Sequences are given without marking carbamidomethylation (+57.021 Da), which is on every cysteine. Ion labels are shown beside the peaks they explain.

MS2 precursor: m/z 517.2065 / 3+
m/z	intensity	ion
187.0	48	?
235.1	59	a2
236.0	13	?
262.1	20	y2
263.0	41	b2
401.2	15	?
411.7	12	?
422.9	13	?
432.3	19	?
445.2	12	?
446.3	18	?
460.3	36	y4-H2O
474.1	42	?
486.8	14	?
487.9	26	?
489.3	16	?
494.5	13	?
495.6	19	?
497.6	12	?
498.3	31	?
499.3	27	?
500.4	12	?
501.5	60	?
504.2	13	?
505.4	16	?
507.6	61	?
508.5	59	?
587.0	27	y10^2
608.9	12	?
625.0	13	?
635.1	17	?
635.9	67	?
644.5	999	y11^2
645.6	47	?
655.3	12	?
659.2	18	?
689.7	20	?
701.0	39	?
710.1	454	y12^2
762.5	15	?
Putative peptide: MMN(deam)GSHYSYSESR - 90%
Modified residues: deamidation on N3
Theoretical neutral mass: 1548.5973 Da
Mass error: +0.2 ppm
Matched intensity: 66%
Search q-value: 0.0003

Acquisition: Sampled organism(s): Mus musculus. Proteins were proteolysed with trypsin. Which instrument and fragmentation? LTQ Orbitrap Elite and CID. Expect fragment mass errors of up to 0.5 m/z.